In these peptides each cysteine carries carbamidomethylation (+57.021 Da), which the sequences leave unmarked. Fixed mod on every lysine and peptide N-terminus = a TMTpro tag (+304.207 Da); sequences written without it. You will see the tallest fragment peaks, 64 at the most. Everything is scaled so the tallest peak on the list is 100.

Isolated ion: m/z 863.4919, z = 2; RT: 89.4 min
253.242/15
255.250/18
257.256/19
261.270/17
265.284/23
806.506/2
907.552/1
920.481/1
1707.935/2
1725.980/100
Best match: PCSGLTGANLK, 45%; else PCSGLTGANIK, 15%
Measured neutral mass: 1724.969 Da
Labelled peaks for the first candidate: 806.51 y5 | 907.55 y6 | 920.48 b6 | 1725.98 prec

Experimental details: Sample source (organism): Cricetulus griseus. The sample: run type: fraction series; strain: CHO-K1 GS; material: cells; extract: tryptic peptides, high pH reversed-phase fraction; fraction: fraction 4. The peptides result from digestion with trypsin. Source instrument: timsTOF Pro.